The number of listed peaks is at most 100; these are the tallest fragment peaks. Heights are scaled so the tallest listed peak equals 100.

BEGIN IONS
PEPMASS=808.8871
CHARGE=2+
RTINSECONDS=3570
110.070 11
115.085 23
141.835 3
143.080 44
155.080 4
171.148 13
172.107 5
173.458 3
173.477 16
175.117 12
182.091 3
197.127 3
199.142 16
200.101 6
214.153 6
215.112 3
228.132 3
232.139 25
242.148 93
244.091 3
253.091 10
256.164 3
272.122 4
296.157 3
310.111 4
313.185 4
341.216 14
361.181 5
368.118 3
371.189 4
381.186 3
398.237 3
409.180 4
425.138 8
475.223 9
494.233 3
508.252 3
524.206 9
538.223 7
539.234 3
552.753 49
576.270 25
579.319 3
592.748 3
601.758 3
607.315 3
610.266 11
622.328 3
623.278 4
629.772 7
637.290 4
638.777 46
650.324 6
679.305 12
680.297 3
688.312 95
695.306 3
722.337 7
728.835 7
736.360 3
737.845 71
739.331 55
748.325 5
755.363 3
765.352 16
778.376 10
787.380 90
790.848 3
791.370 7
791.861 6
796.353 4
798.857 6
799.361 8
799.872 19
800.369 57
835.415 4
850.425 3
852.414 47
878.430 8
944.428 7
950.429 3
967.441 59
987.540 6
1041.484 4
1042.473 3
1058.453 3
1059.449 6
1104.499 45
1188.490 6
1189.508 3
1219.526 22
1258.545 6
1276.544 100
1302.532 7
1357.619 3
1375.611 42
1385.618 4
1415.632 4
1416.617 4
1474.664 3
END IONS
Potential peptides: {"[Carbamyl]-VVVGDHDIYTNEGR": "85%", "none of these": "15%"}
Elemental formula: C68H105N21O25
Precursor mass error: +0.4 ppm
Explained intensity: 78%
Bond coverage: 13 of 13
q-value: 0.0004
Stretches of unproven order: none
Ions assigned:
1276.54,y11
688.31,y12(2+)
242.15,b2
737.85,y13(2+)
967.44,y8
800.37,precursor-NH3(2+)
739.33,y6
552.75,y9(2+)
852.41,y7
638.78,y11(2+)
1104.50,y9
143.08,b1
1375.61,y12
232.14,y2
576.27,y5
115.09,a1
1219.53,y10
799.87,precursor-H2O(2+)
765.35,b7
199.14,internal VV
341.22,b3
171.15,internal VV-CO
175.12,y1
679.31,y12-H2O(2+)
610.27,y10(2+)
110.07,Imm-H
253.09,internal DH
475.22,y4
878.43,b8
425.14,internal GDHD
629.77,y11-H2O(2+)
728.84,y13-H2O(2+)
650.32,b6
214.15,a2
1258.55,y11-H2O
361.18,y3
371.19,internal VVGD
1041.48,b9
272.12,internal VGD
1385.62,b12
310.11,internal GDH
409.18,internal VGDH
256.16,internal VVG
398.24,b4
244.09,internal NE
622.33,a6
368.12,internal DHD
215.11,y2-NH3
601.76,y10-NH3(2+)

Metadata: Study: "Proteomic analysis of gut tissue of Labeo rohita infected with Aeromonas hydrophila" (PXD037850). Biological source: Labeo rohita. Conditions of this sample: material: intestine tissue; treatment: vehicle (PBS injection); time: 48 hours post infection. The protease used was trypsin. Recorded with HCD fragmentation (instrument: Orbitrap Fusion).